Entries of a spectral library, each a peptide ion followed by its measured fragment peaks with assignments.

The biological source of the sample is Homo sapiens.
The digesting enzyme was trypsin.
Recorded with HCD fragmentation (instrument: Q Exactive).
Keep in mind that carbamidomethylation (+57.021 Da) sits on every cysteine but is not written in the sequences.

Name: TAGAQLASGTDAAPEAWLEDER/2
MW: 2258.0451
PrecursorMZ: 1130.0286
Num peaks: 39
173.092 13 b2
175.118 22 y1
200.103 23 internal AQ
212.102 7 b3-H2O
227.103 12 internal PE
230.114 30 b3
242.149 6 internal QL
257.125 32 internal GAQ
283.140 9 b4-H2O
301.151 35 b4
304.162 100 y2
313.187 9 internal AQL
328.160 10 internal AGAQ
394.177 9
411.196 11 b5-H2O
419.189 13 y3
448.964 9
449.015 20
449.078 8
524.283 27 b6-H2O
525.276 8
542.294 9 b6
548.231 8 y4
595.316 9 b7-H2O
661.312 26 y5
848.381 9
918.424 19 y7
1144.524 97 y9
1215.570 37 y10
1286.584 44 y11
1287.607 33
1401.625 20 y12
1559.710 39 y14
1560.688 28
1629.696 11 y15-NH3
1646.738 56 y15
1647.717 53
1717.763 42 y16
1830.842 13 y17
Confidence: 99%

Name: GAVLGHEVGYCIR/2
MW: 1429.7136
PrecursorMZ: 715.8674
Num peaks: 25
110.072 69 H immonium
125.497 10
136.077 14 Y immonium
142.509 9
158.093 13 y1-NH3
175.120 43 y1
183.114 21
195.090 26 internal GH
198.539 11
200.139 12 a3
228.136 89 b3
267.112 13 internal HE
293.724 12
453.120 17
517.252 79 y8++
528.239 15
545.761 18 y9++
572.319 13
668.320 50 y5
767.391 100 y6
896.432 73 y7
1033.484 43 y8
1090.521 94 y9
1091.497 21
1203.582 21 y10
Confidence: 99%

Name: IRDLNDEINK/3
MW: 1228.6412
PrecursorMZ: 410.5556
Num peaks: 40
86.098 100 L/I immonium
87.056 21 N immonium
88.040 10 D immonium
102.056 20 E immonium
120.082 70
129.103 62 y1-H2O
130.087 21 y1-NH3
136.076 30
147.113 33 y1
156.082 18
175.120 15
187.145 9
193.115 12 b3++
201.125 10
207.113 7
209.094 10
226.120 22
228.136 4 internal LN
235.660 20
244.130 16 y2-NH3
245.077 6 internal DE
253.168 18 b2-NH3
261.157 36 y2
270.194 5 b2
319.172 15
357.226 8 a3
374.242 18 y3
385.221 37 b3
444.734 4
466.242 7
470.310 13 a4
498.306 19 b4
565.273 4
597.267 8
604.374 6
612.346 14 b5
618.315 4 y5
710.350 13 b6-NH3
727.377 12 b6
839.392 7 b7-NH3
Confidence: 99%

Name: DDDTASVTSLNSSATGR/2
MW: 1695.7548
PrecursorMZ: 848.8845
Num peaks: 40
173.093 8 internal TA
175.120 4 y1
185.056 5
199.072 8 internal DT-H2O
203.066 4 a2
217.083 13 internal DT
231.062 13 b2
232.141 8 y2
270.109 4
314.099 11 internal DDT-H2O
332.111 4 internal DDT
333.189 5 y3
346.089 14 b3
357.140 4
385.138 3
404.228 3 y4
411.118 8
429.126 22 b4-H2O
447.137 18 b4
454.168 3
491.258 10 y5
498.149 4
500.164 4 b5-H2O
518.179 3 b5
569.187 9
578.290 8 y6
587.193 9 b6-H2O
597.219 4
653.196 4
668.255 3
692.334 23 y7
805.416 19 y8
892.449 41 y9
949.471 4
975.473 4
993.497 100 y10
1092.565 26 y11
1161.581 4 y12-H2O
1179.597 52 y12
1250.636 16 y13
Confidence: 99%